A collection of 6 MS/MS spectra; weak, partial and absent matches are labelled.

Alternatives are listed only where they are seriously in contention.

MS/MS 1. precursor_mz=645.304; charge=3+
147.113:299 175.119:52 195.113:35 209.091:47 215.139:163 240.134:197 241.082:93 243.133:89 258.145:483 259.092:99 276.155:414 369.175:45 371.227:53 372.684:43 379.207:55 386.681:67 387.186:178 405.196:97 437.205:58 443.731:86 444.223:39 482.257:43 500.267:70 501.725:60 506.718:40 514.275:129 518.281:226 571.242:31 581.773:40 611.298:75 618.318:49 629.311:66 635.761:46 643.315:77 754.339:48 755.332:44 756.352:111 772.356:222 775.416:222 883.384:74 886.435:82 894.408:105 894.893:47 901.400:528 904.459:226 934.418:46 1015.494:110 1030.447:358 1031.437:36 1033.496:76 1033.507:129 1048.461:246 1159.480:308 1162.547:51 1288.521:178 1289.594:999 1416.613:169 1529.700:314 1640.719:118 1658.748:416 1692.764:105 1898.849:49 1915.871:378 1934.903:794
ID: VTLMSEEHKC[+57.0215]LSNEEK
Estimated confidence: 0.60
Lower-ranked matches: none close
Identified fragments: y1 147.113 | y2-H2O 258.145 | y2 276.155 | y3-H2O 387.186 | y3 405.196 | b5-H2O 514.275 | b6-H2O 643.315 | b13-H2O++ 756.352 | b7-H2O 772.356 | b15++ 894.408 | b13 1529.700 | b14-H2O 1640.719 | b14 1658.748

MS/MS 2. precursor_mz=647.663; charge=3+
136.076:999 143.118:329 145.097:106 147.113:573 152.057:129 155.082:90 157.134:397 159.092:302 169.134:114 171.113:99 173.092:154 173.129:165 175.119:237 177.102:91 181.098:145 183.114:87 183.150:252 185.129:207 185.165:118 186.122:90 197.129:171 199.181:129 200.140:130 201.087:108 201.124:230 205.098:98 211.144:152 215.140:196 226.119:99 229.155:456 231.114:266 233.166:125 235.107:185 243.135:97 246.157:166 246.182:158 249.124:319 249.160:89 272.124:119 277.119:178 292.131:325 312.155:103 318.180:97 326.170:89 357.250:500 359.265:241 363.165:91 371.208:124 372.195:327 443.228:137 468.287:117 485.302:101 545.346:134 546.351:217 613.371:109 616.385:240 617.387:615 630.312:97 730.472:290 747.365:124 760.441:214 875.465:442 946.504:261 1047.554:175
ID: ALYQAEAFTADFQQPLK
Estimated confidence: 0.99
Lower-ranked matches: none close
Identified fragments: immonium Y 136.076 | y1 147.113 | a2 157.134 | b2 185.129 | int AEA 272.124 | y3 357.250 | int YQA 363.165 | y4-NH3 468.287 | y4 485.302 | y5 613.371 | b7 747.365 | y6 760.441 | y7 875.465 | y8 946.504 | y9 1047.554

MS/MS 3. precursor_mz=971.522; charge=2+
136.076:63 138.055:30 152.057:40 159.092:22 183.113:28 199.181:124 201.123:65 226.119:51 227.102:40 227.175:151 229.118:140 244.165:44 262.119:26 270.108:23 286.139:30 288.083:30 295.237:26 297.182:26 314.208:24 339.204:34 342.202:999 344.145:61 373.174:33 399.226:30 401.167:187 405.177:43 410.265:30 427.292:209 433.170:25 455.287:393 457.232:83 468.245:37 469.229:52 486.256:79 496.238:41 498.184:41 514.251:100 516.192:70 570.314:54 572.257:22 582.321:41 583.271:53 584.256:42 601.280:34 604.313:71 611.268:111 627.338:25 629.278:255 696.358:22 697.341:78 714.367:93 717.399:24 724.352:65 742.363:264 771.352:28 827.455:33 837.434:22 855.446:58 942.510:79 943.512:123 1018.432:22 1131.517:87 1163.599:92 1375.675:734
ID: IIDLIPDGYPQISC[+57.0215]LPK
Estimated confidence: 0.90
Lower-ranked matches: none close
Identified fragments: immonium Y 136.076 | a2 199.181 | b2 227.175 | y2 244.165 | int PDG 270.108 | a3 314.208 | int PQI 339.204 | b3 342.202 | a4 427.292 | int PDGY 433.170 | b4 455.287 | y5 604.313 | y6 717.399 | y8 942.510

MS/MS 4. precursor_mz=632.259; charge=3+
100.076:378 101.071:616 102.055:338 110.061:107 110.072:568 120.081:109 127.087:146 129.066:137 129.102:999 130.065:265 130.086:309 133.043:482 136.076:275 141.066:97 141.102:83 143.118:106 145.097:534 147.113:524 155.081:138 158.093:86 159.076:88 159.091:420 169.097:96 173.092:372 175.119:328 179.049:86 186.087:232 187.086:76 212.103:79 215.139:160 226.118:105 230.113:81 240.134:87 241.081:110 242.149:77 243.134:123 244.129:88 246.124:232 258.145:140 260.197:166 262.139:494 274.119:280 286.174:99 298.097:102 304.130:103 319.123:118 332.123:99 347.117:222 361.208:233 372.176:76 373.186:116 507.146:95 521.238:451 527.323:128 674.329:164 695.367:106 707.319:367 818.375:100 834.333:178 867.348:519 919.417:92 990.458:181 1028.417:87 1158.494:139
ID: ATQC[+57.0215]HGSTGQC[+57.0215]WC[+57.0215]VDK
Estimated confidence: 0.90
Lower-ranked matches: none close
Identified fragments: immonium Q 101.071 | immonium H 110.072 | y1-H2O 129.102 | y1-NH3 130.086 | immonium C(cam) 133.043 | a2 145.097 | y1 147.113 | b2-H2O 155.081 | immonium W 159.091 | b2 173.092 | y2-H2O 244.129 | y2 262.139 | y3 361.208 | int C[+57.0215]WC[+57.0215] 507.146 | y4 521.238 | y5 707.319 | y6 867.348 | b10 1028.417

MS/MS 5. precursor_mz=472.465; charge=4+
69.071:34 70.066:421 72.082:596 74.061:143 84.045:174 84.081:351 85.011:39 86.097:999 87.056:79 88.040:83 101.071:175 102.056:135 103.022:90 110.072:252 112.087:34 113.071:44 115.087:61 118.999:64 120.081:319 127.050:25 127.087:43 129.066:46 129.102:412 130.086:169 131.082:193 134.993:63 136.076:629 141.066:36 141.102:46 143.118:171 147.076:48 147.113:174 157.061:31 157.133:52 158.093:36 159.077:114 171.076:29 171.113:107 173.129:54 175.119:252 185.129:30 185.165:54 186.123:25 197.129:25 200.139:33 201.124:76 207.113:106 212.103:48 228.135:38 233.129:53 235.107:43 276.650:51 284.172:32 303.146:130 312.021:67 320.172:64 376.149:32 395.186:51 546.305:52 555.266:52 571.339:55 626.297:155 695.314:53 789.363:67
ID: YRPYDSSASAYAENHR
Estimated confidence: 0.90
Lower-ranked matches: none close
Identified fragments: immonium P 70.066 | immonium E-H2O 84.045 | immonium N 87.056 | immonium D 88.040 | immonium E 102.056 | immonium H 110.072 | immonium R-NH3 112.087 | immonium Y 136.076 | y1-NH3 158.093 | y1 175.119 | b2-NH3 303.146 | b2 320.172 | int PYD 376.149 | y6++ 395.186 | y4 555.266 | y5 626.297 | b5 695.314 | y6 789.363

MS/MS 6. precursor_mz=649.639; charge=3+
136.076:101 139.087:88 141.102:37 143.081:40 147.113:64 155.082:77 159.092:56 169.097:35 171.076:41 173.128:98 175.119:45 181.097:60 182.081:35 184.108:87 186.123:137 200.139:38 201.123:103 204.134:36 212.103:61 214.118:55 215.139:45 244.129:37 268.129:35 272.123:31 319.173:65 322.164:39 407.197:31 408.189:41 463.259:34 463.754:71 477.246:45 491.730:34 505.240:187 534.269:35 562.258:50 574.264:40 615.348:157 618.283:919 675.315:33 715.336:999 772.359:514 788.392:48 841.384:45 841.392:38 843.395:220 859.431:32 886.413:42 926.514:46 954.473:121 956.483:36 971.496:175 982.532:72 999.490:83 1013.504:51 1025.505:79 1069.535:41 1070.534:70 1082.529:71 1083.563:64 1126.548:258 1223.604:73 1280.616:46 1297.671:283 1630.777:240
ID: TTQSGQMSGEGKAGPPGGGSR
Estimated confidence: 0.40
Lower-ranked matches: MLRC[+57.0215]GADLGSPGGGSGGGAGGR - 0.15
More than one sequence is compatible with the scan.
Identified fragments, taking the likeliest candidate: y1 175.119 | y3 319.173 | b19++ 843.395 | y12 1069.535 | y13 1126.548

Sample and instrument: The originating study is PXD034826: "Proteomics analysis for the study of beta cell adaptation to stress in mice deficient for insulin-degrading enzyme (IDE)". Organism: Mus musculus. For digestion, trypsin was used. MS/MS acquired on timsTOF. These are deconvoluted peaks, so an ion of higher charge, the precursor included, can appear at its 1+ m/z.